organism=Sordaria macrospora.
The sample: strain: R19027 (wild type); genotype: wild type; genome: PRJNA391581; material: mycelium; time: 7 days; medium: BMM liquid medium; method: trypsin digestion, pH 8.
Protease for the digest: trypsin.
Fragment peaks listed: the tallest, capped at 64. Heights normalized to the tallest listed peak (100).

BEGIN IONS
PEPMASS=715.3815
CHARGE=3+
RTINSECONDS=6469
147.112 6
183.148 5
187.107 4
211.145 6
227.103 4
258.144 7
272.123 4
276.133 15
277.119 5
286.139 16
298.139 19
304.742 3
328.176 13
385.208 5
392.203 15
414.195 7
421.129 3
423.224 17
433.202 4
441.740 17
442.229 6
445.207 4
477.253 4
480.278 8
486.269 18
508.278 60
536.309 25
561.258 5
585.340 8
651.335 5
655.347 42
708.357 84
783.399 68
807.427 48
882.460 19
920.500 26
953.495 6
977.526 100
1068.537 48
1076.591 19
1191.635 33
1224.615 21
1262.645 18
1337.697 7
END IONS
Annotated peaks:
m/z 147.112: y1
m/z 423.224: y3
m/z 536.309: y4
m/z 651.335: y5
m/z 708.357: y6
m/z 807.427: y7
m/z 920.500: y8
m/z 977.526: y9
m/z 1076.591: y10
m/z 1191.635: y11
m/z 1262.645: y12
m/z 227.103: b2
m/z 298.139: b3
m/z 508.278: b5
m/z 655.347: b6
m/z 783.399: b7
m/z 882.460: b8
m/z 953.495: b9
m/z 1068.537: b10
m/z 1224.615: b12
m/z 1337.697: b13
m/z 258.144: y2-H2O
m/z 480.278: a5
m/z 183.148: int(PI-CO)
m/z 211.145: int(PI)
m/z 272.123: int(DVG)
m/z 276.133: int(FQ)
m/z 277.119: int(FE)
m/z 286.139: int(VAD)
m/z 385.208: int(VADV)
m/z 414.195: int(QVAD)
m/z 486.269: int(PIFQ)
m/z 585.340: int(PIFQV)
Peptide candidates:
1. PEAPIFQVADVGLVGDLFEK [confident]
Molecular formula: C100H154N22O30; Monoisotopic mass: 2143.1201 Da; Explained intensity: 91%; Bonds covered: 16 of 19; From protein: Probable electron transfer flavoprotein subunit alpha (SMACR_01843, A0A8S9A3W1); Residues: 319-338; Organism: Sordaria macrospora; Cleavage: one end was not made by the enzyme